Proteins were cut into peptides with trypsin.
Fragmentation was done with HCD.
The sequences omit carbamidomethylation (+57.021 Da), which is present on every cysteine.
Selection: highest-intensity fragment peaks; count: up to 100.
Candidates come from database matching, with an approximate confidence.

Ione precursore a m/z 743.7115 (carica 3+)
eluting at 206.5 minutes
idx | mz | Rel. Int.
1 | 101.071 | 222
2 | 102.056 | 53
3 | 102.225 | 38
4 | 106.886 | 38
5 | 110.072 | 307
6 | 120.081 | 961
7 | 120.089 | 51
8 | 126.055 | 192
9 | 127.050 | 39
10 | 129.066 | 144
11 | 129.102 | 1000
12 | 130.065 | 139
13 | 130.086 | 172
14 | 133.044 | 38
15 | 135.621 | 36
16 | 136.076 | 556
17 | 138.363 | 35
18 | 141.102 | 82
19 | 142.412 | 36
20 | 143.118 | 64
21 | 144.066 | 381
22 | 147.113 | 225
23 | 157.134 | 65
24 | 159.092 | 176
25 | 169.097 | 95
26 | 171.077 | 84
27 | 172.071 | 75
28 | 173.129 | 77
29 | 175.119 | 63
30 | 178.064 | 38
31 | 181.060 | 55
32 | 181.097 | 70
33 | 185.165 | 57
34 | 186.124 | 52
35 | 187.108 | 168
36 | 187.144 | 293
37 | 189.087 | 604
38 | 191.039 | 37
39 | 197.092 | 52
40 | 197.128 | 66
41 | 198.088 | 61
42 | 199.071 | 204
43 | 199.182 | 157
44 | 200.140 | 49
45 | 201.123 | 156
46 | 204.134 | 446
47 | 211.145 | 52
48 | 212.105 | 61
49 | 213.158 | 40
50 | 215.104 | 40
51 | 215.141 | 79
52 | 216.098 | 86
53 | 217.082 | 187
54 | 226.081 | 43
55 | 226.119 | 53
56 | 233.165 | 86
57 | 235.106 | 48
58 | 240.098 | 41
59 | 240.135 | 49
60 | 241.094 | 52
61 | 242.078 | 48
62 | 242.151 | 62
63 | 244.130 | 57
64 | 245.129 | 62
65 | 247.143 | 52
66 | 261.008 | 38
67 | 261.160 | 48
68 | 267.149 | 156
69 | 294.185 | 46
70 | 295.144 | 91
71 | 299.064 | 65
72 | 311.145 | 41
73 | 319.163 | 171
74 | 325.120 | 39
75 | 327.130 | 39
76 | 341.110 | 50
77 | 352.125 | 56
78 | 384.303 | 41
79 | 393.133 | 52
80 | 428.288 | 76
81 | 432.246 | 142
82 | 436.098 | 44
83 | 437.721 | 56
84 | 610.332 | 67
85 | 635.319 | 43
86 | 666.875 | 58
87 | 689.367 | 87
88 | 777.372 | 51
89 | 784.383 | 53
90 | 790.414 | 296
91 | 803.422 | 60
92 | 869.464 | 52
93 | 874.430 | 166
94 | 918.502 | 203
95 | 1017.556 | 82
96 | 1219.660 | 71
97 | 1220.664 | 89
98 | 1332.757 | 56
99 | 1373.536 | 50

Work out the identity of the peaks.
147.113,y(1)
204.134,y(2)
319.163,y(3)
432.246,y(4)
689.367,y(6)
790.414,y(7)
918.502,y(8)
1017.556,y(9)
1219.660,y(11)
610.332,y(11)++
1332.757,y(12)
666.875,y(12)++
217.082,b(2)
129.102,y(1)-H2O
130.086,y(1)-NH3
186.124,y(2)-H2O
187.108,y(2)-NH3
869.464,y(15)-NH3++
199.071,b(2)-H2O
189.087,a(2)
101.071,Imm-Q
120.081,Imm-F
159.092,Imm-W
1220.664,y(11) 13C

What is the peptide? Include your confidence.
DTNGSQFFITTVKTAWLDGK
Chance of being right: 0.99
Close rivals: none close

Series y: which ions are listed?
y1, y2, y3, y4, y6, y7, y8, y9, y11 and y12.